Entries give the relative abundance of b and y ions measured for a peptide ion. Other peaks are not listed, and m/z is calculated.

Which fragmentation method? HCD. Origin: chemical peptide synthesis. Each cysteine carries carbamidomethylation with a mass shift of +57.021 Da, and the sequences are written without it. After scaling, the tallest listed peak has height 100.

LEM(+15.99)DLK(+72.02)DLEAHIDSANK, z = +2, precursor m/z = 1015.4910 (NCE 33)
147.113 57 = y1
243.134 100 = b2
261.156 59 = y2
332.193 20 = y3
419.225 52 = y4
505.196 80 = b4
534.252 81 = y5
618.280 33 = b5
647.336 49 = y6
784.395 75 = y7
855.432 62 = y8
984.474 67 = y9
1097.559 46 = y10
1212.585 92 = y11
1246.587 30 = b10
1412.702 71 = y12

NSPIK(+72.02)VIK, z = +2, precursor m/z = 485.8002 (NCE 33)
147.113 42 = y1
202.082 26 = b2
260.197 18 = y2
299.135 4 = b3
336.736 2 = y5++
356.205 1 = b6++
359.265 14 = y3
385.263 71 = y6++
412.219 1 = b4
428.779 5 = y7++
559.381 59 = y4
612.335 1 = b5
672.465 40 = y5
711.404 2 = b6
769.518 100 = y6
856.550 7 = y7

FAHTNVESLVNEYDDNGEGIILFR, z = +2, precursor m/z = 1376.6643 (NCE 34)
175.119 68 = y1
356.172 100 = b3
457.219 29 = b4
548.355 19 = y4
571.262 33 = b5
670.331 50 = b6
671.325 22 = b12++
718.461 46 = y6
799.373 22 = b7
886.405 29 = b8
1018.568 43 = y9
1133.595 50 = y10
1654.771 25 = y14

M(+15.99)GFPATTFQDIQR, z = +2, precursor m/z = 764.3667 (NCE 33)
175.119 23 = y1
205.064 69 = b2
303.178 6 = y2
352.133 89 = b3
416.262 21 = y3
454.235 25 = y7++
531.289 8 = y4
588.804 5 = y10++
659.347 7 = y5
806.416 10 = y6
907.463 17 = y7
1008.511 24 = y8
1079.548 11 = y9
1176.601 100 = y10

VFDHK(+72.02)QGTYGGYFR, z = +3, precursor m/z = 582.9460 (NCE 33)
175.119 13 = y1
243.129 1 = y3++
247.144 5 = b2
250.119 1 = b4++
271.640 1 = y4++
300.150 1 = y5++
322.187 8 = y2
350.177 1 = b5++
362.171 1 = b3
381.682 3 = y6++
414.206 2 = b6++
442.717 2 = b7++
485.251 6 = y3
493.241 2 = b8++
499.230 5 = b4
542.272 24 = y4
599.294 100 = y5
624.804 1 = y10++
693.333 5 = y11++
699.346 11 = b5
750.847 2 = y12++
762.357 50 = y6
824.381 5 = y13++
827.405 7 = b6
863.405 8 = y7
884.426 8 = b7
920.426 19 = y8
985.474 7 = b8
1048.485 9 = y9
1248.601 6 = y10

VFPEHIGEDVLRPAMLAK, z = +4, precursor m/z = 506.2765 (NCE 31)
147.113 84 = y1
166.121 3 = y3++
218.150 53 = y2
247.144 52 = b2
331.234 6 = y3
393.736 1 = y7++
450.278 20 = y8++
462.274 8 = y4
473.239 4 = b4
497.265 55 = b13+++
499.813 40 = y9++
517.289 62 = y14+++
520.944 1 = b14+++
533.312 4 = y5
557.326 12 = y10++
560.303 19 = y15+++
564.624 10 = b15+++
592.654 100 = y16+++
602.319 1 = b16+++
618.817 4 = b11++
630.364 20 = y6
641.677 3 = y17+++
650.358 46 = y12++
696.867 4 = b12++
706.900 51 = y13++
723.382 24 = b6
745.394 3 = b13++
775.430 33 = y14++
780.404 11 = b7
780.912 5 = b14++
786.465 11 = y7
839.951 21 = y15++
888.477 4 = y16++
899.549 3 = y8
998.618 1 = y9
1113.645 1 = y10
1236.626 3 = b11
1242.688 1 = y11
1299.709 2 = y12
1412.793 1 = y13

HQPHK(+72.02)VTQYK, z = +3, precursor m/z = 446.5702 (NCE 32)
147.113 98 = y1
250.622 23 = b4++
266.125 100 = b2
270.145 6 = y4++
310.176 56 = y2
319.679 2 = y5++
350.680 77 = b5++
363.178 5 = b3
400.214 35 = b6++
419.737 8 = y6++
438.235 15 = y3
450.738 21 = b7++
488.267 23 = y7++
500.236 56 = b4
514.767 3 = b8++
536.793 49 = y8++
539.282 54 = y4
596.299 7 = b9++
600.822 2 = y9++
638.351 47 = y5
700.353 6 = b5
799.421 6 = b6
838.467 37 = y6
900.469 11 = b7
975.526 8 = y7

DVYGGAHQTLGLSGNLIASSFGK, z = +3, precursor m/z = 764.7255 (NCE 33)
147.113 8 = y1
204.134 23 = y2
215.103 29 = b2
263.137 1 = y5++
351.203 25 = y3
355.198 2 = y7++
378.166 4 = b3
435.187 2 = b4
438.235 27 = y4
465.209 1 = b9++
525.267 47 = y5
550.262 6 = b11++
596.304 100 = y6
606.804 3 = b12++
650.320 3 = b13++
700.305 8 = b7
709.388 84 = y7
732.906 2 = y15++
735.852 2 = b15++
792.394 15 = b16++
822.472 22 = y8
828.363 13 = b8
865.465 5 = y17++
929.411 22 = b9
936.515 13 = y9
958.005 5 = y20++
993.536 35 = y10
1039.537 17 = y21++
1042.495 19 = b10
1080.568 44 = y11
1099.517 67 = b11
1193.652 3 = y12
1212.601 22 = b12
1250.674 18 = y13
1299.633 5 = b13
1356.654 5 = b14
1363.758 3 = y14
1464.806 5 = y15
1470.697 11 = b15
1583.781 3 = b16
1592.864 2 = y16

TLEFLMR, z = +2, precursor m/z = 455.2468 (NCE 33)
175.119 20 = y1
215.139 22 = b2
306.159 8 = y2
344.182 2 = b3
419.243 12 = y3
566.312 43 = y4
695.354 100 = y5
808.439 7 = y6

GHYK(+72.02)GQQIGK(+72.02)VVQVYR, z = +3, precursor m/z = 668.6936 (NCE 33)
175.119 17 = y1
195.088 15 = b2
308.148 3 = b5++
338.182 17 = y2
358.151 11 = b3
372.177 22 = b6++
436.206 12 = b7++
437.251 14 = y3
558.267 20 = b4
565.309 35 = y4
615.289 10 = b5
621.317 4 = b10++
664.378 75 = y5
743.347 26 = b6
763.446 64 = y6
871.406 42 = b7
963.562 20 = y7
984.490 15 = b8
1020.584 100 = y8
1041.511 13 = b9
1133.668 11 = y9
1241.627 8 = b10
1340.696 3 = b11

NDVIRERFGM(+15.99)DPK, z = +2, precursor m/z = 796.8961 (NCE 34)
147.113 5 = y1
230.077 28 = b2
244.166 1 = y2
329.146 100 = b3
364.190 1 = b6++
442.230 51 = b4
675.317 26 = b11++
866.419 1 = y7
1151.563 59 = y9
1234.600 1 = b10
1264.647 27 = y10

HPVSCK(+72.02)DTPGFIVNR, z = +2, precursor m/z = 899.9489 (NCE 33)
175.119 30 = y1
235.119 100 = b2
289.162 9 = y2
334.187 11 = b3
388.230 10 = y3
501.314 4 = y4
705.404 4 = y6
802.457 29 = y7
903.505 31 = y8
1018.532 13 = y9
1218.648 6 = y10
1624.779 7 = b14

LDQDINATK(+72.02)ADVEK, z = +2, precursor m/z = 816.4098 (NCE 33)
147.113 19 = y1
229.118 33 = b2
276.155 12 = y2
357.177 34 = b3
375.224 21 = y3
472.204 67 = b4
490.251 31 = y4
561.288 45 = y5
761.404 27 = y6
770.368 4 = b7
862.452 58 = y7
933.489 54 = y8
1047.532 100 = y9
1160.616 33 = y10
1275.643 28 = y11